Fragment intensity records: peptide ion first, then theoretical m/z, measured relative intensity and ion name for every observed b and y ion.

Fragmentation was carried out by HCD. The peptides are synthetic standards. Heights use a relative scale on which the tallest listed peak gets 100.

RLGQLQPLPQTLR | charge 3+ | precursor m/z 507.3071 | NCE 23
906.552/5 "b8"
824.499/80 "y7"
696.415/57 "b6"
614.362/100 "y5"
568.357/25 "b5"
455.272/40 "b4"
453.780/10 "b8++"
412.753/18 "y7++"
397.238/33 "b7++"
348.711/34 "b6++"
307.685/18 "y5++"
284.682/19 "b5++"
175.119/3 "y1"

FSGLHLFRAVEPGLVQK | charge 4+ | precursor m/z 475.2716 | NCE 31
1257.674/2 "b11"
770.441/3 "y7"
762.920/6 "b14++"
747.433/21 "y13++"
706.378/43 "b13++"
678.904/39 "y12++"
677.867/2 "b12++"
655.356/6 "b6"
641.398/32 "y6"
629.341/43 "b11++"
622.362/18 "y11++"
584.337/100 "y16+++"
564.819/8 "b10++"
555.326/26 "y15+++"
544.345/13 "y5"
542.272/7 "b5"
536.319/2 "y14+++"
515.285/8 "b9++"
498.624/36 "y13+++"
487.324/8 "y4"
479.767/7 "b8++"
471.254/2 "b13+++"
419.896/2 "b11+++"
374.240/24 "y3"
321.203/22 "y6++"
275.171/20 "y2"
244.166/3 "y4++"
235.108/11 "b2"
147.113/35 "y1"

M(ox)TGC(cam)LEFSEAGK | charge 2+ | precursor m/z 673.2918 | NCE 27
1198.541/20 "y11"
1142.449/4 "b10"
1097.493/100 "y10"
1071.412/3 "b9"
1040.472/36 "y9"
942.370/2 "b8"
880.441/57 "y8"
855.338/6 "b7"
767.357/79 "y7"
708.269/9 "b6"
638.314/61 "y6"
599.774/4 "y11++"
579.227/10 "b5"
520.740/4 "y9++"
491.246/36 "y5"
466.142/17 "b4"
404.214/14 "y4"
306.112/8 "b3"
275.171/25 "y3"
249.090/74 "b2"
204.134/29 "y2"
147.113/6 "y1"

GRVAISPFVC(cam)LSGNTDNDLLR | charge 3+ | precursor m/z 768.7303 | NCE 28
1476.711/2 "y13"
1377.643/19 "y12"
1344.709/3 "b13"
1287.688/5 "b12"
1217.612/25 "y11"
1200.656/15 "b11"
1104.528/100 "y10"
1017.496/71 "y9"
1008.994/1 "b19++"
960.474/23 "y8"
952.452/1 "b18++"
927.541/66 "b9"
904.436/2 "y16++"
860.920/4 "y15++"
846.432/27 "y7"
828.473/68 "b8"
780.404/4 "b15++"
745.384/25 "y6"
738.859/2 "y13++"
729.880/2 "b14++"
689.325/8 "y12++"
644.348/12 "b12++"
630.357/18 "y5"
609.310/7 "y11++"
600.832/15 "b11++"
584.352/28 "b6"
552.768/6 "y10++"
544.289/33 "b10++"
516.314/6 "y4"
497.319/23 "b5"
480.741/3 "y8++"
464.274/24 "b9++"
414.740/14 "b8++"
401.287/9 "y3"
384.235/4 "b4"
373.196/1 "y6++"
341.206/17 "b7++"
313.198/1 "b3"
288.203/9 "y2"
214.130/2 "b2"
175.119/13 "y1"

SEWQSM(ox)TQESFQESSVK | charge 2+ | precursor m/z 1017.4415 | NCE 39
1269.596/25 "y11"
1040.490/20 "y9"
911.447/54 "y8"
824.415/49 "y7"
677.346/59 "y6"
618.252/17 "b5"
549.288/94 "y5"
420.245/100 "y4"
403.161/51 "b3"
333.213/59 "y3"
246.181/44 "y2"
217.082/71 "b2"
147.113/88 "y1"

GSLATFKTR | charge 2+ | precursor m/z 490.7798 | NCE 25
836.499/12 "y7"
806.441/3 "b8"
723.415/84 "y6"
705.393/5 "b7"
652.378/100 "y5"
577.298/2 "b6"
551.330/47 "y4"
462.269/20 "y8++"
430.230/7 "b5"
418.753/61 "y7++"
404.262/17 "y3"
362.211/50 "y6++"
353.200/8 "b7++"
329.182/18 "b4"
326.692/13 "y5++"
276.169/13 "y4++"
276.167/13 "y2"
258.145/38 "b3"
175.119/7 "y1"
145.061/5 "b2"

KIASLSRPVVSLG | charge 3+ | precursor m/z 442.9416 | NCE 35
1138.694/5 "b11"
1051.662/3 "b10"
952.594/6 "b9"
853.525/5 "b8"
756.473/7 "b7"
600.372/2 "b6"
571.345/2 "y6"
569.851/93 "b11++"
526.335/76 "b10++"
513.340/11 "b5"
476.801/100 "b9++"
427.266/10 "b8++"
400.255/9 "b4"
378.740/19 "b7++"
313.223/14 "b3"
276.155/2 "y3"
242.186/32 "b2"
189.123/50 "y2"